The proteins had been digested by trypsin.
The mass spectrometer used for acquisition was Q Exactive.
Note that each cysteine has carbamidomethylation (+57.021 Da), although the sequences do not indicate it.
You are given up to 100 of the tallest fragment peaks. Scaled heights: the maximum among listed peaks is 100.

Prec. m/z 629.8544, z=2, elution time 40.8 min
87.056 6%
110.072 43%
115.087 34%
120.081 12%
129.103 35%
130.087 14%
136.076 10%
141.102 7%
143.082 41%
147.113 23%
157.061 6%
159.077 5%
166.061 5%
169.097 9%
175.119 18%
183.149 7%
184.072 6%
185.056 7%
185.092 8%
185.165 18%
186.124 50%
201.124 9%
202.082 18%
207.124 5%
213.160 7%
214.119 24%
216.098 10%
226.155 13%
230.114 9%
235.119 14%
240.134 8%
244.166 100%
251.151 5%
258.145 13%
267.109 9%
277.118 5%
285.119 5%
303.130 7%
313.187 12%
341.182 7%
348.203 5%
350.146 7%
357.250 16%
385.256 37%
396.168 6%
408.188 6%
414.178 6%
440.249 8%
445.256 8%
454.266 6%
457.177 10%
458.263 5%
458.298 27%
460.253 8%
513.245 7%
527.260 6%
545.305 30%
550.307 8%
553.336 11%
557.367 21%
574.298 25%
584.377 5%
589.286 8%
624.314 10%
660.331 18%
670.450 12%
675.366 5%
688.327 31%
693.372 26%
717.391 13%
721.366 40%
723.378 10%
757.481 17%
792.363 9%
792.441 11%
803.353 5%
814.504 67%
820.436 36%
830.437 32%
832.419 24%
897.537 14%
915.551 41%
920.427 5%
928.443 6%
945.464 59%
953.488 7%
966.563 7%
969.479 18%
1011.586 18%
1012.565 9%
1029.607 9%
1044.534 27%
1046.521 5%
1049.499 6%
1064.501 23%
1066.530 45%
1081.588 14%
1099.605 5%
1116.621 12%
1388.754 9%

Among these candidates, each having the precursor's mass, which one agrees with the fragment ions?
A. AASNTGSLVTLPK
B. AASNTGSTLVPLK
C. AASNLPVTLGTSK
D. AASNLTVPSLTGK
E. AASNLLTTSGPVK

Answer A: AASNTGSLVTLPK. Matched b and y ions by option: 12 for A, 10 for B, 6 for C, 6 for D and 6 for E.

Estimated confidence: high, 99%
Peak identities: y1 (147.113) | y2 (244.166) | y3 (357.250) | y4 (458.298) | y5 (557.367) | y6 (670.450) | y7 (757.481) | y8 (814.504) | y9 (915.551) | y11 (1116.621) | b2 (143.082) | b3 (230.114) | y1-H2O (129.103) | y1-NH3 (130.087) | y2-H2O (226.155) | y9-H2O (897.537) | y10-H2O (1011.586) | y10-NH3 (1012.565) | y11-NH3 (1099.605) | y11-NH3²⁺ (550.307) | a2 (115.087) | internal GSL-H2O (240.134) | internal GSL (258.145) | internal SNT-H2O (285.119) | internal SNT (303.130) | imm(N) (87.056)
Likely interfering peptide: NVVDGIDGEAIR (2+, m/z 629.33): y1 (175.119) | b2 (214.119) | b3 (313.187) | y5 (545.305) | y6 (660.331) | y8 (830.437) | y9 (945.464) | y10 (1044.534)